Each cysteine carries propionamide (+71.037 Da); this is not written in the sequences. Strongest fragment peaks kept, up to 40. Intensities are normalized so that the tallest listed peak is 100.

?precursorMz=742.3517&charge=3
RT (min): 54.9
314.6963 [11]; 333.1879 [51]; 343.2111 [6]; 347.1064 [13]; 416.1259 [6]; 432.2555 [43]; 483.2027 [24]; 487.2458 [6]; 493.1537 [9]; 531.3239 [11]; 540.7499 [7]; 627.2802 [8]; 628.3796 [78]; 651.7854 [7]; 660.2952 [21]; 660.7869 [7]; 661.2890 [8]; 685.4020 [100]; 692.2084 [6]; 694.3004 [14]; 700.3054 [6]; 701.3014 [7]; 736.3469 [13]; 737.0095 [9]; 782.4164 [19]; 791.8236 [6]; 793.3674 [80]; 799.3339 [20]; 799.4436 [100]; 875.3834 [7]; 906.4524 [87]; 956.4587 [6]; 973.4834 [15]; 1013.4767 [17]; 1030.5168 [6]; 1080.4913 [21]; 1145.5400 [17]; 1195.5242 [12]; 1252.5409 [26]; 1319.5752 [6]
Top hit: N(+0.98)MVHPNVICDGCNGPVVGTR (highly likely)
Theoretical neutral mass: 2224.0187 Da
Mass error: +6.5 ppm
Share of listed intensity explained: 89%
Bonds covered: 13 of 19
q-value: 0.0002
Protein match: Sequestosome-1 (SQSTM1, Q13501)
Residues: 120-139
Organism: Homo sapiens
Identified fragments: y3 333.1879 | y4 432.2555 | y5 531.3239 | y6 628.3796 | y6^2+ 314.6963 | y7 685.4020 | y8 799.4436 | y9 973.4834 | y9^2+ 487.2458 | y10 1030.5168 | y11 1145.5400 | y12 1319.5752 | y12^2+ 660.2952 | b4 483.2027 | b6 694.3004 | b7 793.3674 | b8 906.4524 | b9 1080.4913 | b9^2+ 540.7499 | b10 1195.5242 | b11 1252.5409 | b14^2+ 799.3339 | y8-NH3 782.4164 | y9-NH3 956.4587 | y10-NH3 1013.4767 | y12-NH3^2+ 651.7854 | prec-H2O^3+ 736.3469

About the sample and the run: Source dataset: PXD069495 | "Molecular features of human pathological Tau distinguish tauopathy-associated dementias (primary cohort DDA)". Organism: Homo sapiens. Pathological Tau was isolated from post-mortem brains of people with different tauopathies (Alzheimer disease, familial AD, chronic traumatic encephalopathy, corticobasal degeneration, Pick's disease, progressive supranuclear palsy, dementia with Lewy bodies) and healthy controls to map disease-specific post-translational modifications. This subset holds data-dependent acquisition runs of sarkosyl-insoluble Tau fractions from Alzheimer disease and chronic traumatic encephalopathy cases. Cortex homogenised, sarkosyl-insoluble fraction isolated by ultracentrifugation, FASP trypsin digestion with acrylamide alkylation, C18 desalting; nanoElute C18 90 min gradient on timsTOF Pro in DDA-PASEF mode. Sample conditions: material: cerebral cortex; clinical group: Alzheimer disease; extract: sarkosyl-insoluble fraction. For digestion, trypsin was used. Spectra from timsTOF Pro.